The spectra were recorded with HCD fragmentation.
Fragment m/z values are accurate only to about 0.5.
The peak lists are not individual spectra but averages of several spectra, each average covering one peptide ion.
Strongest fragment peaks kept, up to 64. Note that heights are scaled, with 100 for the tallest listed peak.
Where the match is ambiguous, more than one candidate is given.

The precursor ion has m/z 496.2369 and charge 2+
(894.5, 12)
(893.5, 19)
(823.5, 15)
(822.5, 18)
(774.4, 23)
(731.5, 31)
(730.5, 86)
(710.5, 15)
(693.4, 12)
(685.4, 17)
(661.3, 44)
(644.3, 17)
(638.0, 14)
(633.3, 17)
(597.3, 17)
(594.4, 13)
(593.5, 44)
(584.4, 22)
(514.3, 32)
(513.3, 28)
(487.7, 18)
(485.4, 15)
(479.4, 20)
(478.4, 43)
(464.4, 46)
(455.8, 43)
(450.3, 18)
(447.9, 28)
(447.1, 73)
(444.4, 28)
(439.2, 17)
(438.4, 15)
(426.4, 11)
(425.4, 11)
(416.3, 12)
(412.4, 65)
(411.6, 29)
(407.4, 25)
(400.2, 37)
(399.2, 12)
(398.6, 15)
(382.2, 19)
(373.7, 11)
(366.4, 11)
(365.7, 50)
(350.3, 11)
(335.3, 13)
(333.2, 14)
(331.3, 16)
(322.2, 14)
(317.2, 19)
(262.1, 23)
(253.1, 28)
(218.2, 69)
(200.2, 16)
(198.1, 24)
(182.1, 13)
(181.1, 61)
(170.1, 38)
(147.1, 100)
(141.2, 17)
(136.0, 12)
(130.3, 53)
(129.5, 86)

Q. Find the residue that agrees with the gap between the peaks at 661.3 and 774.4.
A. The match is leucine or isoleucine (L/I): gap 113.1, residue mass 113.1.

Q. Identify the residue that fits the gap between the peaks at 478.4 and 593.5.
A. Taking the difference yields 115.1, in agreement with aspartate (D), residue mass 115.0.

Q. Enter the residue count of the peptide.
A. The peptide is 8 residues long.

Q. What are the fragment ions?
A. y1 = 147.1, y2-H2O = 200.2, y2 = 218.2, b2 = 262.1, y3 = 331.3, y6 2+ = 365.7, b3-NH3 = 382.2, b3 = 399.2, y4 = 478.4, b4 = 514.3, y5 = 593.5, y5 isotope = 594.4, a5 = 633.3, b5-NH3 = 644.3, b5 = 661.3, y6 = 730.5, y6 isotope = 731.5, b6 = 774.4

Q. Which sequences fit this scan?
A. {"NM(+15.99)HDFIAK": "99%"}

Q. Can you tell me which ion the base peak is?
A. m/z 147.1 is due to y1, that is, the last residue (K), charge 1+.

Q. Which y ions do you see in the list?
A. y1, y2, y3, y4, y5 and y6.

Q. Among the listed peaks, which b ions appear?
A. b2, b3, b4, b5 and b6.